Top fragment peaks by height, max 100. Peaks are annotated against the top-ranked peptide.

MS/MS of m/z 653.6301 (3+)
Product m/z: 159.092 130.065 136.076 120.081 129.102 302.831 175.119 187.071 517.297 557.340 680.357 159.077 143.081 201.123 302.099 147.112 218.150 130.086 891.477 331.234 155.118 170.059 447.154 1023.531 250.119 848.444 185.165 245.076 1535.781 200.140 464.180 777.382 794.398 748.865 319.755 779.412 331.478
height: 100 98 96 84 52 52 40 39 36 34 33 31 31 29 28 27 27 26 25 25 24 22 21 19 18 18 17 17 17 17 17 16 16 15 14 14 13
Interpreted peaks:
* 147.112 = y1 +K
* 218.150 = y2 +A
* 331.234 = y3 +I
* 517.297 = y5 +GE
* 680.357 = y6 +Y
* 794.398 = y7 +N
* 143.081 = b2 +AA
* 129.102 = y1-H2O
* 130.086 = y1-NH3
* 200.140 = y2-H2O
* 201.123 = y2-NH3
* 777.382 = y7-NH3
* 464.180 = int NYGE
* 136.076 = immonium Y
* 159.092 = immonium W
Likeliest peptide: AASDEYNWDLNYGEIAK
Confidence: 90%
Calculated mass: 1957.8694 Da | Error: -0.5 ppm | Bond coverage: 7 of 16 | Species: Proteus mirabilis | Observed mass: 1957.868 Da | Order not fixed by the main ion series: S3-L10, G13-E14

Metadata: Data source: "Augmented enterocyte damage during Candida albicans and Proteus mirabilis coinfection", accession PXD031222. Species listed for the study: Candida albicans and Proteus mirabilis HI4320. The sample: strain: HI4320; medium: KBM cell culture medium; treatment: none (unconditioned medium); time: 5 h. The digesting enzyme was trypsin. Acquired on Q Exactive HF.